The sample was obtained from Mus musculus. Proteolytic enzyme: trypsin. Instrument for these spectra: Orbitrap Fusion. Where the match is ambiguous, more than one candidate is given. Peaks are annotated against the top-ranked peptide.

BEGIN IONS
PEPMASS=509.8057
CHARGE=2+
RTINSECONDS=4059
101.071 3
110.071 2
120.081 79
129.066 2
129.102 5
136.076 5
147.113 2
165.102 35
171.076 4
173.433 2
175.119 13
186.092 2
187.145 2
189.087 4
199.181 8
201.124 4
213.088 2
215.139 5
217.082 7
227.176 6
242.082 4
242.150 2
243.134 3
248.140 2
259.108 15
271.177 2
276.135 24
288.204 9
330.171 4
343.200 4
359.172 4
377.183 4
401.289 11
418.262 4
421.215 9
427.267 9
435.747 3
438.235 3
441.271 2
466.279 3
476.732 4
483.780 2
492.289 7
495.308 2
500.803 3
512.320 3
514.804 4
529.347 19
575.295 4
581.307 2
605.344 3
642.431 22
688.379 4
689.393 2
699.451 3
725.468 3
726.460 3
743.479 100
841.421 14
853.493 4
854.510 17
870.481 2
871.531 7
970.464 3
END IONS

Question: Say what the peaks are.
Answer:
m/z 101.071: immonium Q
m/z 120.081: immonium F
m/z 175.119: y1
m/z 187.145: int. TL-28
m/z 199.181: int. II-28
m/z 215.139: int. TL
m/z 227.176: int. II
m/z 242.150: int. LQ
m/z 248.140: a2
m/z 259.108: b2-17
m/z 271.177: y2-17
m/z 276.135: b2
m/z 288.204: y2
m/z 343.200: int. QTL
m/z 359.172: b3-18
m/z 377.183: b3
m/z 401.289: y3
m/z 427.267: y7-18^2
m/z 500.803: precursor-18^2
m/z 512.320: y4-17
m/z 529.347: y4
m/z 642.431: y5
m/z 725.468: y6-18
m/z 726.460: y6-18 M+1
m/z 743.479: y6
m/z 854.510: y7-17
m/z 871.531: y7

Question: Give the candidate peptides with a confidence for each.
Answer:
1. FQTLQIIR (prob. 0.99)

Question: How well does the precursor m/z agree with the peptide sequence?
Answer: Expected m/z 509.8058; deviation -0.3 ppm.

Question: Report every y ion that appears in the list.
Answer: y1, y2, y3, y4, y5, y6 and y7.

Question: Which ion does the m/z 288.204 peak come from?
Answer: The ion observed at m/z 288.204 is y2. It represents the last 2 residues (IR), charge 1+.